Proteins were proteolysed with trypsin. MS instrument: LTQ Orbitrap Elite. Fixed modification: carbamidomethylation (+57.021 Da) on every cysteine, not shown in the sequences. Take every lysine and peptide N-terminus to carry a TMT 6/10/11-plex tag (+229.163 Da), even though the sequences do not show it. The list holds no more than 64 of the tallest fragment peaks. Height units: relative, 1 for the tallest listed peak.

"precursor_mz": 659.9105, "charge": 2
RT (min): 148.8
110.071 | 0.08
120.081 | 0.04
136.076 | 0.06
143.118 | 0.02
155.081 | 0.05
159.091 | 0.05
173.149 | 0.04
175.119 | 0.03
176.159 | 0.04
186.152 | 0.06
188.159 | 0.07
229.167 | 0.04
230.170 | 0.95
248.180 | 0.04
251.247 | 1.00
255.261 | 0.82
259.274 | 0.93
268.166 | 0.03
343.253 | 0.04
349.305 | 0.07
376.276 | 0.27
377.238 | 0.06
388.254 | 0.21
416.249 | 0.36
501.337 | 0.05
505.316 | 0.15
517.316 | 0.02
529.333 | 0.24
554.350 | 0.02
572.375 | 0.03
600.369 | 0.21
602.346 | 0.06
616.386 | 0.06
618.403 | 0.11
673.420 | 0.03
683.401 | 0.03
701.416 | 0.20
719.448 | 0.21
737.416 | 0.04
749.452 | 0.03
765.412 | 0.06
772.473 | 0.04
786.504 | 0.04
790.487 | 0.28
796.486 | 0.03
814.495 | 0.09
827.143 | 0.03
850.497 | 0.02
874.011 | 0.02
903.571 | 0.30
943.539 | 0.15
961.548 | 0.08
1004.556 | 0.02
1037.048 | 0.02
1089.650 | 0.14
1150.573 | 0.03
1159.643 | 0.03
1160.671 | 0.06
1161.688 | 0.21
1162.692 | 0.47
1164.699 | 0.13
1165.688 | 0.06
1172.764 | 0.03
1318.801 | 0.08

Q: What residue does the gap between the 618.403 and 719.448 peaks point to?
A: Peak-to-peak difference 101.045; matches threonine (T), residue mass 101.048.

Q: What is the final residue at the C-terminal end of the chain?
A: K, that is, lysine.

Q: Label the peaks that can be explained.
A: 230.170: intact tag, 416.249: b1, 903.571: y6, 790.487: y5, 376.276: y1, 529.333: b2, 388.254: a1, 600.369: b3, 719.448: y4, 701.416: b4, 505.316: y2, 943.539: b6, 618.403: y3, 814.495: b5, 501.337: a2, 159.091: immonium W, 772.473: y5-H2O, 786.504: a5, 683.401: b4-H2O, 796.486: b5-H2O, 572.375: a3, 673.420: a4

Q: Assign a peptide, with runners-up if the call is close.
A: WLATLEK
Posterior probability: 98%

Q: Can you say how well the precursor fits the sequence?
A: Error +0.2 ppm vs. calculated m/z 659.9104.

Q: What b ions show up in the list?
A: b1, b2, b3, b4, b5 and b6.

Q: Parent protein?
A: Dynein heavy chain, axonemal (MGAL_10B063050, A0A8B6DPS1), residues 3943 to 3949; number of other genes with the same peptide: 1.

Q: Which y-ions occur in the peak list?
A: y1, y2, y3, y4, y5 and y6.